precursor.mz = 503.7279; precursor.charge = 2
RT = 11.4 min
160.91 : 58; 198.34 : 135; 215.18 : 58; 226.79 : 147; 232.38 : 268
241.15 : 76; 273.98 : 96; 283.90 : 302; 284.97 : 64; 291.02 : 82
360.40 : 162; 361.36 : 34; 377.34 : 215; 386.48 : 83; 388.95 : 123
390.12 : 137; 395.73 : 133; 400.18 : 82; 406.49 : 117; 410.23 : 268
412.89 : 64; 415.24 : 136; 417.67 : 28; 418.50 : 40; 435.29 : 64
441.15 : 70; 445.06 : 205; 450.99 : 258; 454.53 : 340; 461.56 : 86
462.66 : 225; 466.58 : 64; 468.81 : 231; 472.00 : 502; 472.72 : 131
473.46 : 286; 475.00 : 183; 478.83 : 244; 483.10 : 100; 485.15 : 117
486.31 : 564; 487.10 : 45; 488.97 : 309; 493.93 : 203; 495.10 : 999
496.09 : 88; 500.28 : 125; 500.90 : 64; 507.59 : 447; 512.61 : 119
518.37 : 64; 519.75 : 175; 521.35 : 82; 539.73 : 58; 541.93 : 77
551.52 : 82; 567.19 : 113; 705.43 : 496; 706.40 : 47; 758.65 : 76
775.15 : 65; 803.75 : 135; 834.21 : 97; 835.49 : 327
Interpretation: ATEDTEQGR (confidence 95%)
Mods: none; Calculated mass: 1005.4363 Da; Precursor error: +4.9 ppm; Backbone bonds with an ion: 4 of 8; Organism: Homo sapiens; Measured neutral mass: 1005.441 Da; Order not shown by the fragments: A1-E3, D4-T5, G8-R9
Marked peaks:
* 232.38 = y2
* 360.40 = y3
* 705.43 = y6
* 518.37 = b5
* 215.18 = y2-NH3
* 500.28 = b5-H2O
* 495.10 = p-H2O++
* 361.36 = y3 13C
* 706.40 = y6 13C

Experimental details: Sample source (organism): Homo sapiens. Sample details: strain: ABC-1; material: cells; health: lung adenocarcinoma. Digestion: trypsin. Run on LTQ Orbitrap, fragmented with CID. Fragment masses are of low resolution, good to about 0.5 m/z.